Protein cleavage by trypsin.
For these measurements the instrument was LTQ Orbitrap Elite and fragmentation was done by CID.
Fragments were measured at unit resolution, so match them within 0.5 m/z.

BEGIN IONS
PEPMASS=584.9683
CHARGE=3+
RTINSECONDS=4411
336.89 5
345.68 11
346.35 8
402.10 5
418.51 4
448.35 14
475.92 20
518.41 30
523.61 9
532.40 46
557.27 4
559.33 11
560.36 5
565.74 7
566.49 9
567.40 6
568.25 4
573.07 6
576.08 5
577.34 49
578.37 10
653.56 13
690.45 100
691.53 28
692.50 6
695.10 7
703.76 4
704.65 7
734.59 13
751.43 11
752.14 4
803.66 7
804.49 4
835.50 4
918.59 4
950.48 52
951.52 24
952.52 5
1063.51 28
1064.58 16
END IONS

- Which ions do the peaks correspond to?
  448.35	y4
690.45	y6 +IE
345.68	y6^2
803.66	y7 +I
918.59	y8 +D
734.59	y12^2
835.50	b7
418.51	b7^2
950.48	b8 +D
475.92	b8^2
1063.51	b9 +I
532.40	b9^2
653.56	b11^2 +IE
751.43	b13-H2O^2
559.33	b5-H2O or y5-H2O
577.34	y5 or b5
691.53	y6 iso1
804.49	y7 iso1
951.52	b8 iso1
1064.58	b9 iso1

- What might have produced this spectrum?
  DGIKYEEDIIETISK [99%]

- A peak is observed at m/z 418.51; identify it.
  At m/z 418.51: b7^2, corresponding to the first 7 residues (DGIKYEE), charge 2+.

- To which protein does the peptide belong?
  DNA translocase FtsK (KRQ00_000517, A0A9P3U0Q1), residues 711 to 725; number of other genes with the same peptide: 2.

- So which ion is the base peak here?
  m/z: 690.45 | Ion: y6 | Description: the last 6 residues (IETISK), charge 1+